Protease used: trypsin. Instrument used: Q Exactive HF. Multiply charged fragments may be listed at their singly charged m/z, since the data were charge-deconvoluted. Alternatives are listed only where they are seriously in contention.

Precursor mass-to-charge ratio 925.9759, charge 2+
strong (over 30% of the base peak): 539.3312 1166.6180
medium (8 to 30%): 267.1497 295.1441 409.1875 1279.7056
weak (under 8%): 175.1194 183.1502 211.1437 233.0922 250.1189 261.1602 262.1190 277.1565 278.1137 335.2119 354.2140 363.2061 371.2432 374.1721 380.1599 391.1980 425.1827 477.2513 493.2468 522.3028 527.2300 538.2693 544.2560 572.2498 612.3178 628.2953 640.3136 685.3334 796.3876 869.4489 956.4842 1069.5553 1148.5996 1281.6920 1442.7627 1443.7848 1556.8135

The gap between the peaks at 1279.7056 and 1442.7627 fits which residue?
Taking the difference yields 163.0571, in agreement with tyrosine (Y), residue mass 163.0633.

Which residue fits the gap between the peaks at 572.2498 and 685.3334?
It works out to 113.0836, which fits leucine or isoleucine (L/I) (residue mass 113.0841).

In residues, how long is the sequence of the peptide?
It contains 16 residues.

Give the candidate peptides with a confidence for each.
FFNYLPLSSQDPAPVR
How sure: very strong, 99%

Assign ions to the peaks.
175.12 = y1; 371.24 = y3; 539.33 = y5; 869.45 = y8; 956.48 = y9; 1166.62 = y11; 1279.71 = y12; 1442.76 = y13; 1556.81 = y14; 295.14 = b2; 409.19 = b3; 572.25 = b4; 685.33 = b5; 354.21 = y3-17; 522.30 = y5-17; 1148.60 = y11-18; 267.15 = a2; 544.26 = a4; 183.15 = int. LP-28; 211.14 = int. LP; 250.12 = int. NY-28; 262.12 = int. FN; 277.16 = int. YL; 278.11 = int. NY; 391.20 = int. NYL; 425.18 = int. FNY; 538.27 = int. FNYL; 628.30 = int. PLSSQD

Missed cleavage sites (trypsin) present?
No.

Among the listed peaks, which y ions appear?
y1, y3, y5, y8, y9, y11, y12, y13 and y14.

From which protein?
Propionyl-CoA carboxylase beta chain, mitochondrial (PCCB, P05166), residues 274 to 289.